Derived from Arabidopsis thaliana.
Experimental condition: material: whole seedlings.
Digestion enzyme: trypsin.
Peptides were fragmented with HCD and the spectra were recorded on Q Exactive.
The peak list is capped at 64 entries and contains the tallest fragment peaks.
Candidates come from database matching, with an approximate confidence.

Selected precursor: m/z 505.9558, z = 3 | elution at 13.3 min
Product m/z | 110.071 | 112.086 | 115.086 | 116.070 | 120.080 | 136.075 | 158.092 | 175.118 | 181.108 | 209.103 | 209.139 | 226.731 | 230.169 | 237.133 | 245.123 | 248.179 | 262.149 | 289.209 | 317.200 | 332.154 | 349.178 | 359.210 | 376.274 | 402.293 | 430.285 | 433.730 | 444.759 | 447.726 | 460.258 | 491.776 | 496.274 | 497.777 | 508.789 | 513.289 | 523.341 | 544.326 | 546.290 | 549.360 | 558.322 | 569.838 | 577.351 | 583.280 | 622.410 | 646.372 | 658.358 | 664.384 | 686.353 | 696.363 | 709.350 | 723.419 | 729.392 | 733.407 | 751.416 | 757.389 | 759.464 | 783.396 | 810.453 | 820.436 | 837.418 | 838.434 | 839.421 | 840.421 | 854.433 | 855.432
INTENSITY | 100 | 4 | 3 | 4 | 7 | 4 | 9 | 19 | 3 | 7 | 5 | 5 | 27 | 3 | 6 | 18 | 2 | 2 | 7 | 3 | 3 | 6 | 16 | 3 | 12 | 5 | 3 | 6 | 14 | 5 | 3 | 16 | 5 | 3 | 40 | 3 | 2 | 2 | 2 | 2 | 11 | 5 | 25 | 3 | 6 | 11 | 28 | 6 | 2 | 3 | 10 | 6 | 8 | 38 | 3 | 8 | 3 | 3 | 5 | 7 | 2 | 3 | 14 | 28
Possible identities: {"(tmt)-ETPEAHVFK(tmt)": "99%"}
Modifications: a TMT 6/10/11-plex tag on the N-terminus and a TMT 6/10/11-plex tag on K9 | Precursor neutral mass: 1514.846 Da | Residues whose order the peaks leave open: P3-E4
Labelled peaks:
- H immonium, 110.071
- y2, 523.341
- b5, 757.389
- b4, 686.353
- cleaved tag, 230.169
- y3, 622.410
- y1, 376.274
- b2, 460.258
- a5, 729.392
- F immonium, 120.080
- internal AH, 209.103
- b6++, 447.726
- a4, 658.358
- b1, 359.210
- internal HV-CO, 209.139
- internal AH-CO, 181.108
- y4, 759.464
- internal HV, 237.133